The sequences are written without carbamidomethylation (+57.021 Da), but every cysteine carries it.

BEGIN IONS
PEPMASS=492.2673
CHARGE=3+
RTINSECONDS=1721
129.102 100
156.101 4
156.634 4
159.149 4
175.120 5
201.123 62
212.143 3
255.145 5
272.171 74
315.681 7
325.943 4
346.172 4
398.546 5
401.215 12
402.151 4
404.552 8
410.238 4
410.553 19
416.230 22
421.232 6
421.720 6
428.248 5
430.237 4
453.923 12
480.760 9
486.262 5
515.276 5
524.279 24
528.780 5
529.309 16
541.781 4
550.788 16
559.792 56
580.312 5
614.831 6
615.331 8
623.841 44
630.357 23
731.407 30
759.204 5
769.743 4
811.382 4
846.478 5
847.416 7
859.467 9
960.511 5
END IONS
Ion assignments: 175.120 is y1 +R; 272.171 is y2 +P; 401.215 is y3 +E; 529.309 is y4 +K; 630.357 is y5 +T; 315.681 is y5 2+; 731.407 is y6 +T; 859.467 is y7 +Q; 430.237 is y7 2+; 960.511 is y8 +T; 480.760 is y8 2+; 524.279 is y9 2+ +S; 559.792 is y10 2+ +A; 623.841 is y11 2+ +K; 416.230 is y11 3+; 453.923 is y12 3+ +L; 428.248 is b4; 515.276 is b5 +S; 255.145 is y2-NH3; 421.232 is y7-H2O 2+; 421.720 is y7-NH3 2+; 550.788 is y10-H2O 2+; 614.831 is y11-H2O 2+; 615.331 is y11-NH3 2+; 410.238 is b4-H2O; 528.780 is b10-H2O 2+; 201.123 is a2; 486.262 is prec-H2O 3+
Best candidate: DLKASTQTTKEPR, firm, 99%
Mods: none; Elemental formula: C61H107N19O23; Monoisotopic mass: 1473.7787 Da; Error: +0.9 ppm; Cleavages seen: 12 of 12

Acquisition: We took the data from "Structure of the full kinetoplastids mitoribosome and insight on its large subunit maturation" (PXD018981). Species listed for the study: Leishmania tarentolae and Trypanosoma cruzi cruzi. Proteins precipitated in cold ammonium acetate/methanol, digested with trypsin, analysed by nanoLC-MS/MS on a Q Exactive Plus with EASY-nanoLC 1000, label-free. The peptides result from digestion with trypsin.